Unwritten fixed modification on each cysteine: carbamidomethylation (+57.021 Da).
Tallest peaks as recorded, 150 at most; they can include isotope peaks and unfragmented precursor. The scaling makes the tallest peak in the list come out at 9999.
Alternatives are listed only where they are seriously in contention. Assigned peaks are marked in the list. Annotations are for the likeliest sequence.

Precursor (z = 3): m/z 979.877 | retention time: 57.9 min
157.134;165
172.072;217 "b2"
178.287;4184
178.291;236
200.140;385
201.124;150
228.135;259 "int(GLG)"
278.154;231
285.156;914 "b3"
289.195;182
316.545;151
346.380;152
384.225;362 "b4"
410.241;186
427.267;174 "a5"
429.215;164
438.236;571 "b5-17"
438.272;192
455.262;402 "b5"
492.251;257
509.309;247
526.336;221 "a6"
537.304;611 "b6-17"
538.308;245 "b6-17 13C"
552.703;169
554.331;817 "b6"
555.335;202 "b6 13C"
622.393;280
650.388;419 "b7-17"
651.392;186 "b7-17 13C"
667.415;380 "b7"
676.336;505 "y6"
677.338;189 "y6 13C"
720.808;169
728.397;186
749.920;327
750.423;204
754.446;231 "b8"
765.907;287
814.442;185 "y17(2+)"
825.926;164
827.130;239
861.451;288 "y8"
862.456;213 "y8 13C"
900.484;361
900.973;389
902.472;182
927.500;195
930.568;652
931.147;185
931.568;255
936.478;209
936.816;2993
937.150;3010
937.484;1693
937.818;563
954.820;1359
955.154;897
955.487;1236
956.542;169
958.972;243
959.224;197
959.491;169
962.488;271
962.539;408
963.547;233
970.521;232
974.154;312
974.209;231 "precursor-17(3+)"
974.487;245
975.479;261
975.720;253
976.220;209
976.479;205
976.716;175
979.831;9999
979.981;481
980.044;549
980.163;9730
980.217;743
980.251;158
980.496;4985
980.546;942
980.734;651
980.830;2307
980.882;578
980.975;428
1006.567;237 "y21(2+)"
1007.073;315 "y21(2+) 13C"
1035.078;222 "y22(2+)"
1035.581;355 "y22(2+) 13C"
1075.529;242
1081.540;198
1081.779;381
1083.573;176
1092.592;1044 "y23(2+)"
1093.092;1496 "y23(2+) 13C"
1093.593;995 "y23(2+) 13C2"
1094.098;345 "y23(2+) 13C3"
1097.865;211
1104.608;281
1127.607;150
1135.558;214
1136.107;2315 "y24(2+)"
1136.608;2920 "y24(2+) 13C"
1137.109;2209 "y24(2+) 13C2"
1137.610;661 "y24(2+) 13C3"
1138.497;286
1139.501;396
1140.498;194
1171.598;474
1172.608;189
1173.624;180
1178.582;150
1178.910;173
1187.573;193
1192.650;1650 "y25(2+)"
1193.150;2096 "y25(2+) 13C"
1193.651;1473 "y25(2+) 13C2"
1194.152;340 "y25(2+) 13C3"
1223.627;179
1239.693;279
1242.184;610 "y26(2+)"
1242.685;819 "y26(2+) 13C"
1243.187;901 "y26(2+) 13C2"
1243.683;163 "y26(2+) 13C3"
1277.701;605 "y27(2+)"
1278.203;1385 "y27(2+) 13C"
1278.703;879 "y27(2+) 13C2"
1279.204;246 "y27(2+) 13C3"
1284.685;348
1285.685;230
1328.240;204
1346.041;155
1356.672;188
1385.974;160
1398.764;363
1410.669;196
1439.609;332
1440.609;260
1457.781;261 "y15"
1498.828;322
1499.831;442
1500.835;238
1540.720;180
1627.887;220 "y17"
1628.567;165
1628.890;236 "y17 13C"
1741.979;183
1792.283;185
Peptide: GNLVAVISN(+0.98)GTAVLGLGNIGALAGKPVM(+15.99)EGK (strong, 85%); else another sequence or form (very weak, 15%)
Modified residues: deamidation on N9 and oxidation on M28
Molecular formula: C128H221N35O41S
Calculated monoisotopic mass: 2936.6005 Da
Matched intensity: 33%
Backbone bonds with an ion: 13 of 30
Taxon: Escherichia coli

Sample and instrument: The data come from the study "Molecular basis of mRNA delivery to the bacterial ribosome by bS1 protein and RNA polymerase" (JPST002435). Species of origin: Escherichia coli. Experimental condition: fraction: peptide SEC fraction 6. Protein digestion was performed with trypsin. Note that the data were acquired on Orbitrap Fusion Lumos with HCD fragmentation.